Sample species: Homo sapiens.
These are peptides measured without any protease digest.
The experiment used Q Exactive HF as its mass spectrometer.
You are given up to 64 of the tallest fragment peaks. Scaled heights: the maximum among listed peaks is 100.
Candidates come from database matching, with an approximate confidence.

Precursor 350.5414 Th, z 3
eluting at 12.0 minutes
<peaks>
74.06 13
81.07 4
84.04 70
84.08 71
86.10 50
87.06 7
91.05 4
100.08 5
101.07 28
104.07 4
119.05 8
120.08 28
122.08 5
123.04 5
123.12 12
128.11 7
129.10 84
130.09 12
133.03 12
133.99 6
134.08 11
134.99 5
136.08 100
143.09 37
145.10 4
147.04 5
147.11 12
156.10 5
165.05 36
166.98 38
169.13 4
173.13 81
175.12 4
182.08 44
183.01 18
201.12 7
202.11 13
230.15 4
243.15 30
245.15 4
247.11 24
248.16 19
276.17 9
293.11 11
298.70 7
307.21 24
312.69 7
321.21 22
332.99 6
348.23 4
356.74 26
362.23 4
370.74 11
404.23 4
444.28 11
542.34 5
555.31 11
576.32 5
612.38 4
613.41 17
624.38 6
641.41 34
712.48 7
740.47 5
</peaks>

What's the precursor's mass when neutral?
1048.602 Da [(m/z − 1.00728) × 3].

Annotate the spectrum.
182.08 = y1 +Y; 230.15 = b2 +KT; 542.34 = b5 +RVG; 641.41 = b6 +V; 321.21 = b6++; 740.47 = b7 +V; 370.74 = b7++; 293.11 = y2-NH3; 624.38 = b6-NH3; 312.69 = b6-NH3++; 362.23 = b7-NH3++; 613.41 = a6; 712.48 = a7; 74.06 = Imm-T; 84.04 = Imm-Q-NH3; 84.08 = Imm-K-NH3; 101.07 = Imm-Q; 136.08 = Imm-Y

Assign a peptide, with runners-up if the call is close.
KTRVGVVQY
Assignment confidence: high, 99%

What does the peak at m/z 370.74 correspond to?
The peak at m/z 370.74 comes from b7++, that is, the first 7 residues (KTRVGVV), charge 2+.